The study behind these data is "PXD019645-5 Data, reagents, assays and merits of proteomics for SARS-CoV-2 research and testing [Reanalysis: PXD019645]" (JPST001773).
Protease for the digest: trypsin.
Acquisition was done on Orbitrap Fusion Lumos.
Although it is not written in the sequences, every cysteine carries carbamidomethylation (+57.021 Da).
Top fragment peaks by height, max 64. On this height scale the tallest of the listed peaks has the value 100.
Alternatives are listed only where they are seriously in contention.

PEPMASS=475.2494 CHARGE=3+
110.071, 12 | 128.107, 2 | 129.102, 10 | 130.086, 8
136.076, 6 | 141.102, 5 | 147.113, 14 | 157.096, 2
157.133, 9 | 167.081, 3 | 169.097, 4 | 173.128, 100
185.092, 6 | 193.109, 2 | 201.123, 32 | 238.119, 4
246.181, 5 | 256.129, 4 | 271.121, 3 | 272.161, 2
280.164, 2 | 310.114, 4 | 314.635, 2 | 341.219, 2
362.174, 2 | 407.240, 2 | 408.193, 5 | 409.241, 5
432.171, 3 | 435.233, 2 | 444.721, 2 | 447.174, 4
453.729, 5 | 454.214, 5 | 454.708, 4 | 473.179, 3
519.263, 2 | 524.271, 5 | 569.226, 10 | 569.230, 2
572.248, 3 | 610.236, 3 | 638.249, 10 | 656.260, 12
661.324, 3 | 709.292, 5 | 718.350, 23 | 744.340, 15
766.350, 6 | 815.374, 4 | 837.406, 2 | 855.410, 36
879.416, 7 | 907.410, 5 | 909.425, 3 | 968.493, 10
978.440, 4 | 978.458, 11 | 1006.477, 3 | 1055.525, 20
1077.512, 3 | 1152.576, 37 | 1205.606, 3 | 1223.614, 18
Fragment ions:
- 147.113: y1 +K
- 246.181: y2 +V
- 409.241: y3 +Y
- 524.271: y4 +D
- 661.324: y5 +H
- 718.350: y6 +G
- 855.410: y7 +H
- 968.493: y8 +I
- 1055.525: y9 +S
- 1152.576: y10 +P
- 1223.614: y11 +A
- 201.123: b2 +SL
- 272.161: b3 +A
- 129.102: y1-H2O
- 130.086: y1-NH3
- 837.406: y7-H2O
- 519.263: y9-H2O 2+
- 1205.606: y11-H2O
- 173.128: a2
- 141.102: int. AP-CO
- 157.096: int. PS-CO
- 167.081: int. PS-H2O
- 169.097: int. AP
- 185.092: int. PS
- 238.119: int. APS-H2O
- 256.129: int. APS
- 310.114: int. GHD
- 435.233: int. PSIH
- 447.174: int. HGHD
- 473.179: int. GHDY
- 110.071: imm(H)
- 136.076: imm(Y)
Match: SLAPSIHGHDYVK
Chance of being right: 0.99
Modifications: none
Molecular formula: C64H98N18O19
Monoisotopic mass: 1422.7256 Da
Precursor error: +0.6 ppm
Explained intensity: 72%
Bonds covered: 11 of 12
Residues whose order the peaks leave open: S1-L2